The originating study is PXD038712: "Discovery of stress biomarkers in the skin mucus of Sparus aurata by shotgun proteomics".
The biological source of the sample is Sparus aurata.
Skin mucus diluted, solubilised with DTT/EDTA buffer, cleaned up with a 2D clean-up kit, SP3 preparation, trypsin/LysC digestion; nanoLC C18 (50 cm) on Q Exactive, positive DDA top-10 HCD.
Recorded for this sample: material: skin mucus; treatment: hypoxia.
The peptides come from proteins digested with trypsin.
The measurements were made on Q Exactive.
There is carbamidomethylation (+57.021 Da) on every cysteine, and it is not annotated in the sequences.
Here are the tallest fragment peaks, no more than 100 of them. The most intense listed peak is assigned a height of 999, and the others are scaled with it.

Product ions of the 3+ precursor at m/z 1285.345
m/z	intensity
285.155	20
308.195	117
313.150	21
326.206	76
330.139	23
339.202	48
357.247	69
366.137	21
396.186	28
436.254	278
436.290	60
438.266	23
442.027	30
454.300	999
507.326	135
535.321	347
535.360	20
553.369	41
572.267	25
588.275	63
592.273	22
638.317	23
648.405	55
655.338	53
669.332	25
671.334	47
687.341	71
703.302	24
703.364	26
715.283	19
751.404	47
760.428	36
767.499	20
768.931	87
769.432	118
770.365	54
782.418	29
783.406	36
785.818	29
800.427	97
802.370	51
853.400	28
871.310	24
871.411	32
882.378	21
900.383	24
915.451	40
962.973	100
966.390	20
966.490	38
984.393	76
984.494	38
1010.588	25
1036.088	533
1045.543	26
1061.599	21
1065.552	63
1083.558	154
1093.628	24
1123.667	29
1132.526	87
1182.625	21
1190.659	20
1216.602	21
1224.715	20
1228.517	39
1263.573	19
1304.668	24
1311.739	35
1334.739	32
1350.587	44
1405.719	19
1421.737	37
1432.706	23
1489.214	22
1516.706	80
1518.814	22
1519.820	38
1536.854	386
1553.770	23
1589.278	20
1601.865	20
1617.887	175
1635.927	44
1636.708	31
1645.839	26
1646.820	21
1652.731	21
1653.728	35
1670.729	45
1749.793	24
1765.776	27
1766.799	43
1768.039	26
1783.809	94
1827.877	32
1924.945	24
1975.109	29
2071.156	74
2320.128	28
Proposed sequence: ISSSFDTMDPFGTGQVLPPLQVPQSTLQDTIVPPLK - 90%
Formula: C174H277N41O55S; Matched intensity: 60%; Taxon: Sparus aurata; Residues the ladder does not order: I1-D9, P10-F11, G12-V16, P18-Q21, P23-Q24, Q28-D29, T30-I31, P34-K36
Peak annotations: y3 (357.25); y4 (454.30); y5 (553.37); y7 (767.50); y9 (1010.59); y10 (1123.67); y11 (1224.72); y12 (1311.74); y14 (1536.85); y14^2 (768.93); y15 (1635.93); y19 (2071.16); y19^2 (1036.09); b9 (984.39); b11 (1228.52); b16 (1670.73); b17 (1783.81); y4-H2O (436.29); y14-NH3 (1519.82); b9-H2O (966.39); b16-H2O (1652.73); b17-NH3 (1766.80); internal GQV (285.16); internal LPP (308.20); internal PQS (313.15); internal PLQ (339.20); internal PPLQ (436.25); internal QVLP (438.27); internal PPLQV (535.32); internal PFGTGQ (588.28); internal PQSTLQ (655.34); y14^2+i (769.43); b16-H2O+i (1653.73)